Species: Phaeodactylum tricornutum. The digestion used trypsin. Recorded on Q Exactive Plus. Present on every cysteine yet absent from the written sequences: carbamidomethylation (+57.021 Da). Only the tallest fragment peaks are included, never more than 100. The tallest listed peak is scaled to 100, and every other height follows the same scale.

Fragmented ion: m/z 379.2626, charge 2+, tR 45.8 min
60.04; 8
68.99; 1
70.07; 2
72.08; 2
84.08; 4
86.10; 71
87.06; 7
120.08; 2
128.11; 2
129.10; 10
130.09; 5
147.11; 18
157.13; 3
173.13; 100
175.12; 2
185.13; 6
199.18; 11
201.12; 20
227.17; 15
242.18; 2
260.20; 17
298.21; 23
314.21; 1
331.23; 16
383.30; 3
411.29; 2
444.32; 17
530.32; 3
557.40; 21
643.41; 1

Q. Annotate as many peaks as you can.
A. 173.13 a2; 86.10 imm. L/I; 298.21 internal ILA; 557.40 y5; 201.12 b2; 147.11 y1; 444.32 y4; 260.20 y2; 331.23 y3; 227.17 internal LI; 199.18 internal LI-CO; 129.10 y1-H2O; 60.04 a1; 185.13 internal LA; 130.09 y1-NH3; 84.08 imm. K-NH3; 157.13 internal LA-CO; 242.18 y2-H2O; 411.29 internal LILA; 314.21 b3

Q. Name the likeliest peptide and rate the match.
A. SLILALK
Confidence: 0.90
Other contenders: SLLLALK - 0.10

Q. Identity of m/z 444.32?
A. m/z: 444.32 | Ion: y4 | Description: the last 4 residues (LALK), charge 1+

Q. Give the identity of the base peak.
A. It is a2 at m/z 173.13: the first 2 residues (SL), charge 1+, minus CO.

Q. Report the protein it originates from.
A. Acetyl-coa carboxylase (ACC1, B7G7S4), residues 549 to 555.

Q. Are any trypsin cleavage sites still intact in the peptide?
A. No site was missed.